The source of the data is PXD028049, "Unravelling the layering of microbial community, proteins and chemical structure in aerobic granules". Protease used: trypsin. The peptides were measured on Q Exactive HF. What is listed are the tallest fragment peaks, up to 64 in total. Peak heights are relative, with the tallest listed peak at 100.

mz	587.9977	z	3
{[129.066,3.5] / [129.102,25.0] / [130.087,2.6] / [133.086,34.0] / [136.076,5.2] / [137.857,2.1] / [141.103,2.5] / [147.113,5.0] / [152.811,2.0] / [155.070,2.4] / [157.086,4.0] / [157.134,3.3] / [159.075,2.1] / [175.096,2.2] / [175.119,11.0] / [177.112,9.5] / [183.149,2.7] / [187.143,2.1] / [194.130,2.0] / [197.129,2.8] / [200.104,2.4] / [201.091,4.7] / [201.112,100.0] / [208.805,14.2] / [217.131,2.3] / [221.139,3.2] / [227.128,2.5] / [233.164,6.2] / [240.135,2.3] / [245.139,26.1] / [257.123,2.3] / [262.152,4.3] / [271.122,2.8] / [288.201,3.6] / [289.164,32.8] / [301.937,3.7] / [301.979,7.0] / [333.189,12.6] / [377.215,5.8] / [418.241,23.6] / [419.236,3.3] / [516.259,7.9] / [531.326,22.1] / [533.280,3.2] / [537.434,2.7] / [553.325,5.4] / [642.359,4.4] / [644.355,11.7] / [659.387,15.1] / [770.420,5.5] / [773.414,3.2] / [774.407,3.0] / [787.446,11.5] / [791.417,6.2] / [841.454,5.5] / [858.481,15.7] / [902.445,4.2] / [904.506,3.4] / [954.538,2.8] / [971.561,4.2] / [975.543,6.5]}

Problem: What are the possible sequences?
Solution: MRLDKFIAQQLGVSR
Match confidence: 99%

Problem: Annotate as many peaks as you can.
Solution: 175.119 y1; 200.104 int AQ; 201.112 y4-NH3^2; 257.123 int QQ; 262.152 y2; 271.122 b2-NH3; 418.241 y4; 516.259 b4; 531.326 y5; 642.359 y6-NH3; 644.355 b5; 659.387 y6; 770.420 y7-NH3; 773.414 b6-H2O; 774.407 b6-NH3; 787.446 y7; 791.417 b6; 841.454 y8-NH3; 858.481 y8; 904.506 b7; 954.538 y9-NH3; 971.561 y9; 975.543 b8

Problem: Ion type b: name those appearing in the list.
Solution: b4, b5, b6, b7 and b8.